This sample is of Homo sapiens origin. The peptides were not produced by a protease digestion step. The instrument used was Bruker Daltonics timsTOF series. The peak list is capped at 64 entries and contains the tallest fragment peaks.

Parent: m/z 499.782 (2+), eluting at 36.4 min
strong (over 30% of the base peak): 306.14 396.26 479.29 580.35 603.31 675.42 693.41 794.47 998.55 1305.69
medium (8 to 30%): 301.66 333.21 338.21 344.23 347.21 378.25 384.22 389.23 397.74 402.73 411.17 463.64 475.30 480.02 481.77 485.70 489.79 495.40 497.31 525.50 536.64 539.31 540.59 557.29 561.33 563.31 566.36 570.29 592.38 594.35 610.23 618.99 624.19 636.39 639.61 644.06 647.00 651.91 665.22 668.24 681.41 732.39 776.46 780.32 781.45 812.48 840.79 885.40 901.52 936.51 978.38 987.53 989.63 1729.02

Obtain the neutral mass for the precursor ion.
The value is 997.549 Da, the product of (m/z − 1.00728) and 2.

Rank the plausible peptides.
PGKLPVTTW (99%)

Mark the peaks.
- 306.14: y2
- 338.21: b7-H2O^2+
- 347.21: b7^2+
- 378.25: b4-H2O
- 389.23: b8-NH3^2+
- 396.26: b4
- 397.74: b8^2+
- 475.30: b5-H2O
- 592.38: b6
- 603.31: y5
- 675.42: b7-H2O
- 693.41: b7
- 776.46: b8-H2O
- 794.47: b8
- 901.52: y8
- 998.55: prec

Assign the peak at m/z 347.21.
The peak at m/z 347.21 is b7^2+: the first 7 residues (PGKLPVT), charge 2+.